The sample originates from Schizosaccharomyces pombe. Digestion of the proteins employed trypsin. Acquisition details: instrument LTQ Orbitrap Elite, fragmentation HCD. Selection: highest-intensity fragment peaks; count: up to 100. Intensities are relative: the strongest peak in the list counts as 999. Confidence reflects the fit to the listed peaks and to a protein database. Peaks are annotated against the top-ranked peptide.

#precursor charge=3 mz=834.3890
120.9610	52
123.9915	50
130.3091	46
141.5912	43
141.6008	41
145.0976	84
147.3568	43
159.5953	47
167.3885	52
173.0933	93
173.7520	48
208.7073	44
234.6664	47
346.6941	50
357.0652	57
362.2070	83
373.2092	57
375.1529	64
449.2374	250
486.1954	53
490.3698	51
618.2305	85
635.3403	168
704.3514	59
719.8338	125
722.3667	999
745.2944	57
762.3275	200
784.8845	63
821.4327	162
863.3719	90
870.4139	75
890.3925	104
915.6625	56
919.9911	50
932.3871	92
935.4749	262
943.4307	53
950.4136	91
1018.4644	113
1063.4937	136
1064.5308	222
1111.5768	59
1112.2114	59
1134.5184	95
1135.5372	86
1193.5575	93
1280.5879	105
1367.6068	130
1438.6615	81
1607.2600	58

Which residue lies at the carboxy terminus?
Lysine, K.

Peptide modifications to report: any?
No, none to report.

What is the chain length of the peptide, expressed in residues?
It contains 26 residues.

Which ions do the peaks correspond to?
* 362.2070 = y4+
* 449.2374 = y5+ +S
* 635.3403 = y7+ +SV
* 722.3667 = y8+ +S
* 821.4327 = y9+ +V
* 935.4749 = y10+ +N
* 1064.5308 = y11+ +E
* 1193.5575 = y12+ +E
* 1280.5879 = y13+ +S
* 1367.6068 = y14+ +S
* 1438.6615 = y15+ +A
* 719.8338 = y15++
* 870.4139 = y18++ +TSL
* 173.0933 = b2+ +AT
* 375.1529 = b4+ +DS
* 762.3275 = b8+
* 863.3719 = b9+ +T
* 950.4136 = b10+ +S
* 1063.4937 = b11+ +L
* 1134.5184 = b12+ +A
* 704.3514 = y8-H2O+
* 745.2944 = b8-NH3+
* 932.3871 = b10-H2O+
* 145.0976 = a2+
* 373.2092 = TSLA internal

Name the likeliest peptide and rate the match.
  ATDSSSNVTSLASSEENVSSVSGSAK: 99%

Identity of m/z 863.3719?
m/z 863.3719 is due to b9+, that is, the first 9 residues (ATDSSSNVT), charge 1+.

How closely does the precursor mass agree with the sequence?
The theoretical m/z is 834.3877, which gives an error of +1.6 ppm.

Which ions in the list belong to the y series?
y4, y5, y7, y8, y9, y10, y11, y12, y13, y14, y15 and y18.

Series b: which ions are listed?
b2, b4, b8, b9, b10, b11 and b12.